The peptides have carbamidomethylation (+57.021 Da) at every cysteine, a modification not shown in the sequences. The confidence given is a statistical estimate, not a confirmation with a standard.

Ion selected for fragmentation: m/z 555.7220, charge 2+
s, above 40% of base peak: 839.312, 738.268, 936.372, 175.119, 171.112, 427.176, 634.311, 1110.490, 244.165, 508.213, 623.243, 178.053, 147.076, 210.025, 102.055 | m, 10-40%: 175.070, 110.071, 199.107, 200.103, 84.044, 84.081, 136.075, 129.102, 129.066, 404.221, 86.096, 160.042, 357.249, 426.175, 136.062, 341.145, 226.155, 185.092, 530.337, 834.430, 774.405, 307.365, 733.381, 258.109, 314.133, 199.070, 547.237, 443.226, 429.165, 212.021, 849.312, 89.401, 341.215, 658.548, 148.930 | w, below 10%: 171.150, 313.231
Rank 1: SSPTDDSMDR (secure)
PTMs: none | Elemental formula: C41H67N13O21S | Calculated monoisotopic mass: 1109.4295 Da | Error: -0.1 ppm | Explained intensity: 34% | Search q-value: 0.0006 | From protein: Hsp70-binding protein 1 (Hspbp1, Q99P31) | Residues: 348-357 | Protein's organism: Mus musculus | Cleavage: one end was not made by the enzyme
Fragment assignments: a2 147.076, b2 175.070, y1 175.119, PTD internal 314.133, y4 508.213, y5 623.243, y6 738.268, y7 839.312, y8 936.372

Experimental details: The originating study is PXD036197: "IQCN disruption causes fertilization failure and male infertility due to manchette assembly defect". Source organism: Mus musculus. Experimental condition: strain: C57BL/6J; material: testis; time: 8 weeks of age; extract: calmodulin immunoprecipitation eluate. Proteins were cut into peptides with trypsin. Spectra from Q Exactive HF. These are deconvoluted peaks, so an ion of higher charge, the precursor included, can appear at its 1+ m/z.